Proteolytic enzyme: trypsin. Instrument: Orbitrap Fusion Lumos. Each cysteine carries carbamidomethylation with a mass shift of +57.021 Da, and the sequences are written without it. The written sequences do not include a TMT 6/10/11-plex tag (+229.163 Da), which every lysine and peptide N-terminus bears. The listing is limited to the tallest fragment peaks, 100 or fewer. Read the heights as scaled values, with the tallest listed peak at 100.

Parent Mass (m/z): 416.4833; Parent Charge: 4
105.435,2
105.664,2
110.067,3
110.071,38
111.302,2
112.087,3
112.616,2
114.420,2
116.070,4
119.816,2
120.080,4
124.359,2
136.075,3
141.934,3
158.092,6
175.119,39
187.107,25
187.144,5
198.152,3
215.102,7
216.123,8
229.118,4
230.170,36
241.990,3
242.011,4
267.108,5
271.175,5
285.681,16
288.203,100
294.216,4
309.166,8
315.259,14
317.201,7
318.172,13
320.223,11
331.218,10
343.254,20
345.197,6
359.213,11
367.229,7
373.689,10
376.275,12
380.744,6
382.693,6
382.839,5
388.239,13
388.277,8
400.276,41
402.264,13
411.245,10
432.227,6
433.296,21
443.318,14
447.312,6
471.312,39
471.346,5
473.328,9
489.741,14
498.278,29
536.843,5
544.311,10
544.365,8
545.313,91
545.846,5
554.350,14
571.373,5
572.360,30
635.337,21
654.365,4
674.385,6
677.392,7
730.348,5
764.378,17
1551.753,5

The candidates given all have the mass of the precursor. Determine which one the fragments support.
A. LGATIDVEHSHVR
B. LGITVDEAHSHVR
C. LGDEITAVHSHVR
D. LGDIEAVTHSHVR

Answer: A

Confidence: confident, 99%
What each peak is:
* 110.07 = immonium H
* 112.09 = immonium R-NH3
* 158.09 = y1-NH3+
* 175.12 = y1+
* 187.11 = internal-DV-CO
* 215.10 = internal-DV
* 229.12 = internal-ID
* 230.17 = whole tag
* 267.11 = internal-EH
* 309.17 = y5-H2O++
* 315.26 = a1+
* 318.17 = y5++
* 343.25 = b1+
* 373.69 = y6-H2O++
* 382.69 = y6++
* 400.28 = b2+
* 411.25 = y3+
* 432.23 = y7++
* 443.32 = a3+
* 471.31 = b3+
* 489.74 = y8++
* 498.28 = y4+
* 544.37 = a4+
* 554.35 = b4-H2O+
* 572.36 = b4+
* 635.34 = y5+
* 764.38 = y6+